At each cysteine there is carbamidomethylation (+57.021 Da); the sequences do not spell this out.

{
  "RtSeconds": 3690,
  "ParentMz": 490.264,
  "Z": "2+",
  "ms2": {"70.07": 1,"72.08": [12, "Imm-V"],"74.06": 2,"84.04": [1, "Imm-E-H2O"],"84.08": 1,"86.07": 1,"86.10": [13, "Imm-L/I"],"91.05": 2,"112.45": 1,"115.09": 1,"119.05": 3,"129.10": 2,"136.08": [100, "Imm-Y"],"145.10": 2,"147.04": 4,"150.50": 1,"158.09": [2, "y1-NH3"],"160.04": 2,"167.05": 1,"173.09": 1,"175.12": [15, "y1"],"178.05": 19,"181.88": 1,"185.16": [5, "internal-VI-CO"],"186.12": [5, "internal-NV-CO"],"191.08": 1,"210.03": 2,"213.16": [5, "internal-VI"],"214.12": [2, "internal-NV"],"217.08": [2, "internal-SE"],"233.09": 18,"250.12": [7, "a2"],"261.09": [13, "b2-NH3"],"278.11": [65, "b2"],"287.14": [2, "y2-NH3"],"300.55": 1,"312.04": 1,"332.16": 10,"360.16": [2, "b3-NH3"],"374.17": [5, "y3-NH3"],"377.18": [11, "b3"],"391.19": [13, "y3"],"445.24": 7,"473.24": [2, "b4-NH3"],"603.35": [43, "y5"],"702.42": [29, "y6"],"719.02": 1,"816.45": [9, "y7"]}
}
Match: YNVIVSER
Probability correct: 99%
Mods: none | Formula: C43H70N12O14 | Observed mass: 978.513 Da

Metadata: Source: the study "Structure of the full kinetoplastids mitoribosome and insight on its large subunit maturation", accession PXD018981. Species listed for the study: Leishmania tarentolae and Trypanosoma cruzi cruzi. Proteolysis: trypsin. Analysis was carried out on Q Exactive.